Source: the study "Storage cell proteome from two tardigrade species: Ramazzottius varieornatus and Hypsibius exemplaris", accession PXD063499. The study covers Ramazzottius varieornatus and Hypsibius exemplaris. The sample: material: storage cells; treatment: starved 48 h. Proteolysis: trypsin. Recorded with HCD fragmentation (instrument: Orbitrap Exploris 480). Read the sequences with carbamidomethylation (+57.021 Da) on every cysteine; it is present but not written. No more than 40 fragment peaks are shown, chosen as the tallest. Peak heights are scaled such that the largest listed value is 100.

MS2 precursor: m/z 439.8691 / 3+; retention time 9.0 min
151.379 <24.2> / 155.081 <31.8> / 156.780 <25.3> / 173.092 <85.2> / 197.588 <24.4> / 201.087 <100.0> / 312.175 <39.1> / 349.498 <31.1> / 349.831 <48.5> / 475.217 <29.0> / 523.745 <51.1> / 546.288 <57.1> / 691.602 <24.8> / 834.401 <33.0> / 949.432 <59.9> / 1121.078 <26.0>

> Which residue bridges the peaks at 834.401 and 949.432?
The distance between the peaks is 115.031, which fits the residue mass of aspartate (D), 115.027.

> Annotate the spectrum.
312.175: y2 +HR, 546.288: y4 +PH, 834.401: y7 +SSN, 949.432: y8 +D, 475.217: y8++, 523.745: y9++ +P, 349.498: y9+++, 201.087: b2 +AE, 173.092: a2

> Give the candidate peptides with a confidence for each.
{"AEAPDSSNPHHR": "confident, 99%"}